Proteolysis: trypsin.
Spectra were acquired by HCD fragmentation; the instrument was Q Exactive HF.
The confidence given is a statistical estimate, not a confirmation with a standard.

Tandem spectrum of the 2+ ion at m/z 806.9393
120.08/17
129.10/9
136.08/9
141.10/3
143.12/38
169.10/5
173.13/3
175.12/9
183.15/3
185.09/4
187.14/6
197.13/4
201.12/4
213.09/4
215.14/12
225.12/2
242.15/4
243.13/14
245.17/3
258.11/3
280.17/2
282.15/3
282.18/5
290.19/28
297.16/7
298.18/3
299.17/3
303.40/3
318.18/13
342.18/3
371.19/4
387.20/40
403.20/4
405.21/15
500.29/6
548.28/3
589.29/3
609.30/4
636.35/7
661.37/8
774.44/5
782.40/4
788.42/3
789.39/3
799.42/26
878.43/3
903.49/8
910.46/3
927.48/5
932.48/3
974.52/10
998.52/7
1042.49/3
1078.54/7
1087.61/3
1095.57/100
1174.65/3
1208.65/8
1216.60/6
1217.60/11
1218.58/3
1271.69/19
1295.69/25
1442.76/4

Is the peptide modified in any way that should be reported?
Yes. What should be reported: carbamidomethylation on the N-terminus.

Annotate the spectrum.
175.12 → y(1) +R
403.20 → y(3) +NN
589.29 → y(4) +W
799.42 → y(6) +PL
927.48 → y(7) +Q
998.52 → y(8) +A
1095.57 → y(9) +P
548.28 → y(9)²⁺
1208.65 → y(10) +L
1295.69 → y(11) +S
1442.76 → y(12) +F
318.18 → b(2) +[+57.0215]-LF
405.21 → b(3) +S
782.40 → y(6)-NH3
910.46 → y(7)-NH3
1078.54 → y(9)-NH3
387.20 → b(3)-H2O
500.29 → b(4)-H2O
143.12 → a(1)
290.19 → a(2)
141.10 → internal PA-CO
169.10 → internal PA
173.13 → internal SL-CO
201.12 → internal SL
280.17 → internal SLP-H2O
282.18 → internal LPA
297.16 → internal PAQ
298.18 → internal SLP
120.08 → immonium F

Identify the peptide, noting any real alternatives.
[+57.0215]-LFSLPAQPLWNNR (prob. 85%)

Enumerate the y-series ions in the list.
y1, y3, y4, y6, y7, y8, y9, y10, y11 and y12.

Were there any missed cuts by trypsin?
No.

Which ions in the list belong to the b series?
b2 and b3.